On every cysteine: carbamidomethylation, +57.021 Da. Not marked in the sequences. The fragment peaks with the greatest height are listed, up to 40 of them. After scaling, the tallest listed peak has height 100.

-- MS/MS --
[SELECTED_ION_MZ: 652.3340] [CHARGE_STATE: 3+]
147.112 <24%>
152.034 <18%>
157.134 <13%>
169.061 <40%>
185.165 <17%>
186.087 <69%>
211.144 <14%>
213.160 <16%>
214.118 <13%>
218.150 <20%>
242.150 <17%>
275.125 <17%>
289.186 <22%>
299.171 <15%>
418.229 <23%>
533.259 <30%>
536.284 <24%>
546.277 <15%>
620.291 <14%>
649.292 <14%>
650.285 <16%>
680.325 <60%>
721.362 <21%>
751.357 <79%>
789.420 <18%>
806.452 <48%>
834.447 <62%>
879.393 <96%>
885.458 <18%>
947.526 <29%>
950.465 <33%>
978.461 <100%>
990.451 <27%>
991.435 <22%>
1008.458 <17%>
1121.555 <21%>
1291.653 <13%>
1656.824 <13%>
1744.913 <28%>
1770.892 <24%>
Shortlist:
#1 GQLIDHGILQEAFDEAAK	secure
Chemical formula: C86H135N23O29
Calculated monoisotopic mass: 1953.9796 Da
Error: +0.3 ppm
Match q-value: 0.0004
Protein match: sn-1-specific diacylglycerol lipase (NEMVEDRAFT_v1g93878, A7RUI5)
Organism: Nematostella vectensis
Measured neutral mass: 1953.980 Da
Fragment matches: 147.112 y1+, 218.150 y2+, 289.186 y3+, 418.229 y4+, 533.259 y5+, 680.325 y6+, 751.357 y7+, 1008.458 y9+, 1121.555 y10+, 1291.653 y12+, 1656.824 y15+, 885.458 y16++, 186.087 b2+, 299.171 b3+, 721.362 b7+, 834.447 b8+, 947.526 b9+, 990.451 y9-H2O+, 991.435 y9-NH3+, 169.061 b2-NH3+, 806.452 a8+, 242.150 internal QL

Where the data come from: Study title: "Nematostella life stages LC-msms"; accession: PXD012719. The specimen is from Nematostella vectensis. Proteolysis was carried out with trypsin. The instrument used was Q Exactive. Charge deconvolution was applied to those fragments whose charge was readable.